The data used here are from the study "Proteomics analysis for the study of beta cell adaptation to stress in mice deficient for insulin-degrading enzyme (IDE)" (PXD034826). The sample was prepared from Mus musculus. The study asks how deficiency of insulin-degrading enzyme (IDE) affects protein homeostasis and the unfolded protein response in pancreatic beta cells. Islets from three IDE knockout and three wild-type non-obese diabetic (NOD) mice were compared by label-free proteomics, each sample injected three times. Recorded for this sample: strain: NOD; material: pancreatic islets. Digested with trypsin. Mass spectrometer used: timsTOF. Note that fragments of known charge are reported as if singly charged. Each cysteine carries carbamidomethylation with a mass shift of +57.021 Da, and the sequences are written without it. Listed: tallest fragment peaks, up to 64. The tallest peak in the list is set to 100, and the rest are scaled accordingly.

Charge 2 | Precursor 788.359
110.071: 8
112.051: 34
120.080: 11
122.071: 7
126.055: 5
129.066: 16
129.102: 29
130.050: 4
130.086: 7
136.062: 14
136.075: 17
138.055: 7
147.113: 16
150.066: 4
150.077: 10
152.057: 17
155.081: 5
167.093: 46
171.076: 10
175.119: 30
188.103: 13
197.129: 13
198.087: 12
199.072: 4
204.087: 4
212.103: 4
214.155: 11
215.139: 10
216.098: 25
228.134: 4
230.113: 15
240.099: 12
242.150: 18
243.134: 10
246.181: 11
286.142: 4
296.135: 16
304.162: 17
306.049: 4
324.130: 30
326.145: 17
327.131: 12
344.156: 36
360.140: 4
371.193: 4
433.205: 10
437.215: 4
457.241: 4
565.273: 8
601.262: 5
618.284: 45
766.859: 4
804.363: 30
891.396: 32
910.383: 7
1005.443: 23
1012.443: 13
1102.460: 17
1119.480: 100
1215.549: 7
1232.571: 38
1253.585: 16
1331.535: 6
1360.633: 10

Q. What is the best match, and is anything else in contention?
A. {"NTQINNSWGQEER": "99%"}

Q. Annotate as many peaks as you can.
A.
mz,ion
175.119,y1
304.162,y2
433.205,y3
618.284,y5
804.363,y6
891.396,y7
1005.443,y8
1119.480,y9
1232.571,y10
1360.633,y11
216.098,b2
344.156,b3
457.241,b4
601.262,y5-NH3
1102.460,y9-NH3
1215.549,y10-NH3
198.087,b2-H2O
199.072,b2-NH3
326.145,b3-H2O
327.131,b3-NH3
188.103,a2
212.103,int(TQ-H2O)
214.155,int(QI-CO)
228.134,int(IN)
230.113,int(TQ)
242.150,int(QI)

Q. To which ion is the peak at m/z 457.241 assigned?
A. What appears at m/z 457.241 is b4, namely the first 4 residues (NTQI), charge 1+.

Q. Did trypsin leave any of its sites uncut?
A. Missed sites: 0.

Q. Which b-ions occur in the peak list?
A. b2, b3 and b4.